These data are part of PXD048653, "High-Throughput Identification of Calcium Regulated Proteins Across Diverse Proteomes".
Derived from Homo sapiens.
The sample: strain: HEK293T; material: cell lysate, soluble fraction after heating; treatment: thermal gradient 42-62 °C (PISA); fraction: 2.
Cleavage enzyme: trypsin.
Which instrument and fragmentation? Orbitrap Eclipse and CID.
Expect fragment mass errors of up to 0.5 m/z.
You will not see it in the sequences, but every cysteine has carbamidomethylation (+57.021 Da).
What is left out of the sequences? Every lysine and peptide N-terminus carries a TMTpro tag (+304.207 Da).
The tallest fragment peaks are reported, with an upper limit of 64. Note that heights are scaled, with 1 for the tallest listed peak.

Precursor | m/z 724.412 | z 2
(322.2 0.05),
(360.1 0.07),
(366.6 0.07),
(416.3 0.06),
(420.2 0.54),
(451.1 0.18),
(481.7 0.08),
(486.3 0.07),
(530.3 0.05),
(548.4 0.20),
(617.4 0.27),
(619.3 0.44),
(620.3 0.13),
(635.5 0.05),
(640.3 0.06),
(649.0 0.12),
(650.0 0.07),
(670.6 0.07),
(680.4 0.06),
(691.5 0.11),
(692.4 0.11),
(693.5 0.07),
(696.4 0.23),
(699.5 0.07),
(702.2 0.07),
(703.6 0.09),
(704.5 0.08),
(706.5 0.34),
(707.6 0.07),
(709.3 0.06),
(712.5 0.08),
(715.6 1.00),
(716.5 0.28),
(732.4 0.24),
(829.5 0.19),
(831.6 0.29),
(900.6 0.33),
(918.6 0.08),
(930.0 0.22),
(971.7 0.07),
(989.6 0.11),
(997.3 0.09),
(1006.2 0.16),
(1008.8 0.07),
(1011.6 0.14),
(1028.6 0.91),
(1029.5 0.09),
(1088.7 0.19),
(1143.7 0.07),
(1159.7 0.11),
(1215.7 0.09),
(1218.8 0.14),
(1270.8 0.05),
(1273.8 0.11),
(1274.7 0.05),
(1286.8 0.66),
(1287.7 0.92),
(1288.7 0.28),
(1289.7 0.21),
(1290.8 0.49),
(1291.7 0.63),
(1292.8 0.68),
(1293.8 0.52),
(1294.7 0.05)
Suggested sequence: DQAIVSAVANR, 99%
Modifications: only the fixed ones
Elemental formula: C55[13C]7H107N17[15N]2O20
Share of listed intensity explained: 45%
Protein match: DNA-directed RNA polymerase III subunit RPC3 (POLR3C, Q9BUI4)
Position in protein: 248-258
Taxon: Homo sapiens
Residues the ladder does not order: none
Peaks accounted for: 715.6 (p-H2O²⁺), 1028.6 (y10), 420.2 (b1), 619.3 (b3), 900.6 (y9), 831.6 (b5), 716.5 (y7), 617.4 (y6), 732.4 (b4), 548.4 (b2), 829.5 (y8), 1088.7 (b8), 451.1 (y9²⁺), 1011.6 (y10-NH3), 620.3 (b3 isotope), 989.6 (b7), 1273.8 (b10), 1159.7 (b9), 1029.5 (y10 isotope), 918.6 (b6), 699.5 (y7-NH3), 971.7 (b7-H2O), 360.1 (y3), 1274.7 (b10 isotope)